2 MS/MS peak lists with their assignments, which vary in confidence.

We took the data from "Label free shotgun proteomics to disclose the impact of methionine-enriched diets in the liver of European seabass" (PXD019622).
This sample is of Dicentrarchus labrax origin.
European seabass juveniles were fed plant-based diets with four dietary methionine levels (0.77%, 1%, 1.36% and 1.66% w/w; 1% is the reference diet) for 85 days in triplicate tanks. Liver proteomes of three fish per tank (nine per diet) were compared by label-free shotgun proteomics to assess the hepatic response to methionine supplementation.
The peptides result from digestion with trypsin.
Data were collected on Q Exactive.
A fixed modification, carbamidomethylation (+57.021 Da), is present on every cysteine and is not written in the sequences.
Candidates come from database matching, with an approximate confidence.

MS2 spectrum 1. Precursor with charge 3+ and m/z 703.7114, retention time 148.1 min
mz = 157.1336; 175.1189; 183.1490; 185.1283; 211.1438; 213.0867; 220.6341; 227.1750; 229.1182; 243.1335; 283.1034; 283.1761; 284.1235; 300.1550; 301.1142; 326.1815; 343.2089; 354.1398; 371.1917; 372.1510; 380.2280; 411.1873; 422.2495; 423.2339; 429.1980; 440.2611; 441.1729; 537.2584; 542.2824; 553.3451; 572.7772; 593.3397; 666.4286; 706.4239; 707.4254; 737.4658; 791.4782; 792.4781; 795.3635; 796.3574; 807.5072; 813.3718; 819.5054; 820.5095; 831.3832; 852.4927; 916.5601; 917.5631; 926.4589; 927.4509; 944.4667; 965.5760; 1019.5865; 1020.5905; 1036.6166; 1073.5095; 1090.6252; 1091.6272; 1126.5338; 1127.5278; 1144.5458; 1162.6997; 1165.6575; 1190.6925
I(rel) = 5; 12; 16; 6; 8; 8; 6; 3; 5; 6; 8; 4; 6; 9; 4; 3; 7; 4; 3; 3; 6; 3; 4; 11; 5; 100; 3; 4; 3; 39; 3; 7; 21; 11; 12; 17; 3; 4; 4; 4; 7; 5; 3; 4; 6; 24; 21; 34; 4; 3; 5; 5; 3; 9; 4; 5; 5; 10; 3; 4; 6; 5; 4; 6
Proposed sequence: EGNASGTTLLEALDAILPPAR (99%)
Modifications: none
Calculated mass: 2108.1113 Da
Fragment ions: 440.26 y4, 553.35 y5, 852.49 y8, 666.43 y6, 737.47 y7, 183.15 LP-28 internal, 175.12 y1, 423.23 y4-17, 300.16 ALD internal, 211.14 LP internal, 283.10 b3-18, 343.21 y3, 831.38 b9, 1144.55 b12, 220.63 y4^2, 185.13 AL internal, 243.13 LE internal, 1073.51 b11, 429.20 EALD internal, 944.47 b10, 157.13 AL-28 internal, 965.58 y9, 813.37 b9-18, 229.12 LD internal, 1036.62 y10, 301.11 b3, 1127.53 b12-17, 354.14 b4-18, 422.25 y4-18, 926.46 b10-18, 1165.66 y11, 1126.53 b12-18, 1019.59 y10-17, 372.15 b4, 441.17 b5-18, 326.18 y3-17, 371.19 ALDA internal, 227.18 LL internal

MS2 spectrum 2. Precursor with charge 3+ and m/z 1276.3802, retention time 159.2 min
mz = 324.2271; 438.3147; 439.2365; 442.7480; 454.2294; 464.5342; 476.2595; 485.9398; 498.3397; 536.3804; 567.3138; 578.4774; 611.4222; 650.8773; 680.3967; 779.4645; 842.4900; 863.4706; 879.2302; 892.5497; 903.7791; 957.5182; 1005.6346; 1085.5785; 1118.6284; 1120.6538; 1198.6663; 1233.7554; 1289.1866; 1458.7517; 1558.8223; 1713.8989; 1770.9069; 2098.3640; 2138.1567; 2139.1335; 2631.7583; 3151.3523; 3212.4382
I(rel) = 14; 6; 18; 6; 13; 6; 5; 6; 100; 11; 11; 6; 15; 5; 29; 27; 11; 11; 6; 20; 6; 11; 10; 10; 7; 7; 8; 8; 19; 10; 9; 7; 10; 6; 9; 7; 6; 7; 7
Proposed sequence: DQPIILVLLDIPPM[Oxidation]LPVLDGVVMELQDCALPLLR as its M+2 isotope (70%); alternatively DQPIILVLLDIP[Oxidation]PMLPVLDGVVMELQDCALPLLR as its M+2 isotope (5%); alternatively DQPIILVLLDIPP[Oxidation]MLPVLDGVVMELQDCALPLLR as its M+2 isotope (5%)
Same sequence; the site is what is uncertain.
Taxon: Dicentrarchus labrax
Fragment ions under the best match: 498.34 y4, 680.40 b6, 779.46 b7, 892.55 b8, 611.42 y5, 324.23 PII internal, 454.23 b4, 536.38 PIILV internal, 957.52 y8, 842.49 y7, 567.31 b5, 1005.63 b9, 1085.58 y9, 1458.75 y12, 1198.67 y10, 1233.76 b11, 1713.90 y15, 1120.65 b10